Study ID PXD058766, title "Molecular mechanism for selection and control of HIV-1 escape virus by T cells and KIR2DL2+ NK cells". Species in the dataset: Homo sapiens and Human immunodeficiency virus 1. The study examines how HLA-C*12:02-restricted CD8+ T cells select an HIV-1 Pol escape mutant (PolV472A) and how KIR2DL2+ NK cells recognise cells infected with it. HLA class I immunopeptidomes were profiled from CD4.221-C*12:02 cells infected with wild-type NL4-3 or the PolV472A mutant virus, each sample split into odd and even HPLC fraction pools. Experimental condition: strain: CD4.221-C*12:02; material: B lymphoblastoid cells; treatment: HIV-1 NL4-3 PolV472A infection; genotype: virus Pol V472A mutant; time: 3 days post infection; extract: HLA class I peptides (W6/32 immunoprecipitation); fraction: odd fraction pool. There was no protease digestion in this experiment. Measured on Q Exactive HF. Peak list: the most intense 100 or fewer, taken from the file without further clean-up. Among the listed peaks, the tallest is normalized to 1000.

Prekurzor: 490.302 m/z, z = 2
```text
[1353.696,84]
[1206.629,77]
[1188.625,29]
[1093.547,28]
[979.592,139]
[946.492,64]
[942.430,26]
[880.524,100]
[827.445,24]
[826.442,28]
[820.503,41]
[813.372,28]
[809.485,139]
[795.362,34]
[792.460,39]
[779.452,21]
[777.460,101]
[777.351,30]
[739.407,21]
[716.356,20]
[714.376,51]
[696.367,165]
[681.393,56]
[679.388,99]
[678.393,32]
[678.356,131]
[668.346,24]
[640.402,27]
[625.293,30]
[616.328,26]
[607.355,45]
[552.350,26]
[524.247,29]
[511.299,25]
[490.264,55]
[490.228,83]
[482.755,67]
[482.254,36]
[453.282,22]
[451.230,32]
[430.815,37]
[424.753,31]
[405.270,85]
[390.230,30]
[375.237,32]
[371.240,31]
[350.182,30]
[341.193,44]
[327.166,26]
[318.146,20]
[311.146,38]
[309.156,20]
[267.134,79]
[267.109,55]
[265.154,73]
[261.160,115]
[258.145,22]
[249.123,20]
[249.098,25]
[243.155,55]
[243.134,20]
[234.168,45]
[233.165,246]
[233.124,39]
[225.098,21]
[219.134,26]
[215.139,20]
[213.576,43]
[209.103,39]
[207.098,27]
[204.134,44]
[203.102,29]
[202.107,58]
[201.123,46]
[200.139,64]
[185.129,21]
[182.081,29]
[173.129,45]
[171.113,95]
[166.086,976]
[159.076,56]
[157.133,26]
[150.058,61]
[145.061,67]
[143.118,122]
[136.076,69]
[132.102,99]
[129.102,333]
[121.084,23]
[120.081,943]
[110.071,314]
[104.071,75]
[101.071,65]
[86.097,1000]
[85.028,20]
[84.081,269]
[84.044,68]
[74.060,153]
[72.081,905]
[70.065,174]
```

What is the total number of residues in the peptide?
A total of 9 residues.

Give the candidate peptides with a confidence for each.
VAKEVLHAL, 0.99

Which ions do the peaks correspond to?
72.08	Imm-V
84.04	Imm-E-H2O
84.08	Imm-K-NH3
86.10	Imm-L/I
110.07	Imm-H
132.10	y1
143.12	a2
171.11	b2
185.13	y2-H2O
424.75	b8²⁺
453.28	y4
552.35	y5
640.40	b6
681.39	y6
777.46	b7
792.46	y7-NH3
809.49	y7
880.52	y8
979.59	parent